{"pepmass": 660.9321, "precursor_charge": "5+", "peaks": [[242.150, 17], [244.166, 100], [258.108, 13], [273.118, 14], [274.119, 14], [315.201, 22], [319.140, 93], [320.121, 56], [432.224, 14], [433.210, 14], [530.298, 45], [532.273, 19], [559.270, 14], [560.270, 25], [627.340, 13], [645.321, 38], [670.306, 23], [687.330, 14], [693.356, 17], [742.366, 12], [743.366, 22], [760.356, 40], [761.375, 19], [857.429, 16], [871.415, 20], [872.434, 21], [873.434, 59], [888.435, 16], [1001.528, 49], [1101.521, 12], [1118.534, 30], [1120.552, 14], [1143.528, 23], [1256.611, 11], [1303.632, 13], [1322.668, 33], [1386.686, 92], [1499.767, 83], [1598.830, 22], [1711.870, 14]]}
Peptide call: NGFIQSLKDDPSQSANVLGEAQKLN[Deamidated]DSQAPK
How sure: probable
Mods: deamidation on N25
Molecular formula: C140H226N40O52
Mass error: -0.9 ppm
Explained intensity: 65%
Bonds covered: 13 of 30
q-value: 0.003
Protein match: Immunoglobulin G-binding protein A (spa, P38507)
Location: 62-92
Organism: Staphylococcus aureus
Neutral mass: 3299.624 Da
Order taken from the database: N1-F3, Q5-D10, P11-N16, G19-Q22, S27-Q28, P30-K31
Annotation:
  242.150 internal-IQ
  244.166 y2
  258.108 internal-GEA
  273.118 internal-SAN
  315.201 y3
  319.140 b3
  432.224 b4
  530.298 y5
  645.321 y6
  743.366 b7-NH3
  760.356 y7
  873.434 y8
  1001.528 y9
  1101.521 b10-NH3
  1118.534 b10
  1386.686 y13
  1499.767 y14
  1598.830 y15

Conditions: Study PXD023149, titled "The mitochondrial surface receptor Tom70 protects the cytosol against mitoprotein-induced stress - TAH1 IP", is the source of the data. Biological source: Saccharomyces cerevisiae. Recorded for this sample: material: cell lysate; extract: GFP-Trap immunoprecipitate. Protease: trypsin. Instrument of acquisition: Q Exactive HF. Where isotope peaks gave a fragment's charge, it was converted to its singly charged m/z.